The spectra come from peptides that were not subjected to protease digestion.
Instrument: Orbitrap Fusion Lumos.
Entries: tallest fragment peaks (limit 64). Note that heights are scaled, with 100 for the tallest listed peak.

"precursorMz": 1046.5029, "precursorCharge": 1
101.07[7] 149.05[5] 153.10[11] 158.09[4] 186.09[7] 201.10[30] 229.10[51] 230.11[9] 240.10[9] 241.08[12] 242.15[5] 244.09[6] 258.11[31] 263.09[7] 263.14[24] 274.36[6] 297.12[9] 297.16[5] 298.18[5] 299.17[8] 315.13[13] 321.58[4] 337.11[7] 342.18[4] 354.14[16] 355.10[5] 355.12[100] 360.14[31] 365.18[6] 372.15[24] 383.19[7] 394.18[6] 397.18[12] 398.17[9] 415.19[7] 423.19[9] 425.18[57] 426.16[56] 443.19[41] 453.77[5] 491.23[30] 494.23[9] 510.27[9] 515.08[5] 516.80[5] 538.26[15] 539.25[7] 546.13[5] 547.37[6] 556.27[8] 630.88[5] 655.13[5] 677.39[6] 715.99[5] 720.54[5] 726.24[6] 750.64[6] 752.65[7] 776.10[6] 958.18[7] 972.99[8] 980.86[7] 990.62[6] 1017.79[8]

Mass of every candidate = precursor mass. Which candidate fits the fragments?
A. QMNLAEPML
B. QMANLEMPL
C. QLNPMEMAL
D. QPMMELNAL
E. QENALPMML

E fits best. Matched b and y fragment ions: 1 for A, 0 for B, 1 for C, 0 for D and 7 for E.

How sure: confident
Fragment ions:
- 101.07: a1
- 230.11: a2
- 258.11: b2
- 263.14: y2
- 297.12: ENA-18 internal
- 299.17: NAL internal
- 315.13: ENA internal
- 342.18: LPM internal
- 360.14: PMM internal
- 372.15: b3
- 394.18: y3
- 415.19: a4
- 425.18: b4-18
- 426.16: b4-17
- 443.19: b4
- 491.23: y4
- 538.26: b5-18
- 539.25: b5-17
- 556.27: b5